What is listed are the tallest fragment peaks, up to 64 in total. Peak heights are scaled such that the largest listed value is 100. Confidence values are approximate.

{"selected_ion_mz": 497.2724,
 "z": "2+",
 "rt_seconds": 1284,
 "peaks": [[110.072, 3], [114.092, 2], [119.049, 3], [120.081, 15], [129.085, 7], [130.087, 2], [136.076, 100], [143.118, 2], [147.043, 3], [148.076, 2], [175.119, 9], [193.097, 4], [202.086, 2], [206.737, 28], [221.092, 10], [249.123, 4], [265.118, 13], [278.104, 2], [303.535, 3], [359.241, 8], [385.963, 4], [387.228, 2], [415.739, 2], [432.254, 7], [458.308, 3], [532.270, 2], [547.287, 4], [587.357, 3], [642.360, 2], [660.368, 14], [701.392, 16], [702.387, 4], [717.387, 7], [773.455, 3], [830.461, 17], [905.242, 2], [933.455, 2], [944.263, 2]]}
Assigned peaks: y3 at 432.25; y4 at 547.29; y5 at 660.37; y6 at 773.46; y6++ at 387.23; y7 at 830.46; y7++ at 415.74; b2 at 221.09; y1-NH3 at 130.09; y5-H2O at 642.36; a2 at 193.10; immonium Y at 136.08
Proposed sequence: YGLLDREK (very high, 99%)
Modifications: none | Calculated mass: 992.5291 Da | Precursor error: +1.2 ppm | Intensity explained: 53% | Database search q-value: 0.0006 | Protein: N-type ATP pyrophosphatase superfamily (PFDSM3638_00875, A0A5C0XMK9) | Location: 239-246 | Organism: Pyrococcus furiosus | Precursor neutral mass: 992.530 Da

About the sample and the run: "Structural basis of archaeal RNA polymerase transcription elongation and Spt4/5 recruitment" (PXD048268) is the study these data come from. Sample source (organism): Pyrococcus furiosus. Recorded for this sample: strain: HisOnly; material: His-tag affinity eluate from cell lysate; genotype: plasmid expressing 6xHis-tag only; treatment: pulldown bait: His-tag only (control); time: 12 hours growth; medium: half-strength SME with yeast extract, peptone, pyruvate; setting: 95 °C, anaerobic. The peptides result from digestion with trypsin. Acquired on Q Exactive HF.